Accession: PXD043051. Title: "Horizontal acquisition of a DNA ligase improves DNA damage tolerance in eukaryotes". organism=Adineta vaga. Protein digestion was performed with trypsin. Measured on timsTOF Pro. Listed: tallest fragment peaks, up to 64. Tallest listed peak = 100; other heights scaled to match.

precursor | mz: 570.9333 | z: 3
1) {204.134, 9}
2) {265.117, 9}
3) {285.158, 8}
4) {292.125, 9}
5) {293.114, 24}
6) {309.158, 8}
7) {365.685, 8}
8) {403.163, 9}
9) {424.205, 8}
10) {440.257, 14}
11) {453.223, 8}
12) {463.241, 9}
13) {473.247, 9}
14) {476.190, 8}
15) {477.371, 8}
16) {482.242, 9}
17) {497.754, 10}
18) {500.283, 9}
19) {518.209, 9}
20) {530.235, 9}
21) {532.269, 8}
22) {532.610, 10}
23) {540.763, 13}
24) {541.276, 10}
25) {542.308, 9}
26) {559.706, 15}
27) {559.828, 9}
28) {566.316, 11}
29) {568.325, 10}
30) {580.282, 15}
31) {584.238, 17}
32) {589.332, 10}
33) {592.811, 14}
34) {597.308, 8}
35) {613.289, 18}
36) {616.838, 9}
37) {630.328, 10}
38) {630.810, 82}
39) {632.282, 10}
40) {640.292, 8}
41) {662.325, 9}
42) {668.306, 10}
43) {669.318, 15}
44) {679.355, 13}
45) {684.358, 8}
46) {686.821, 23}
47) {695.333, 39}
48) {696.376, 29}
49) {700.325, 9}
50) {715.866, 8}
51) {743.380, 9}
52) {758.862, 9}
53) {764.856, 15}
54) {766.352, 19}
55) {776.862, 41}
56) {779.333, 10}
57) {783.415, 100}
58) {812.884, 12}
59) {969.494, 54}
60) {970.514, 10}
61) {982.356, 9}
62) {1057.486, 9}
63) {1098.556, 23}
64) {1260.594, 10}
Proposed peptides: {"SAYEYQWSQQHVGK": 0.99}
Mods: none | Matched intensity: 50%
Peak assignments: [(204.134, "y2"), (265.117, "int. YE-CO"), (293.114, "int. YE"), (440.257, "y4"), (530.235, "int. QWSQ"), (540.763, "y9-NH3++"), (568.325, "y5"), (584.238, "int. YEYQ"), (630.810, "y10++"), (679.355, "y6-NH3"), (686.821, "y11-NH3++"), (695.333, "y11++"), (696.376, "y6"), (776.862, "y12++"), (783.415, "y7"), (969.494, "y8"), (1260.594, "y10")]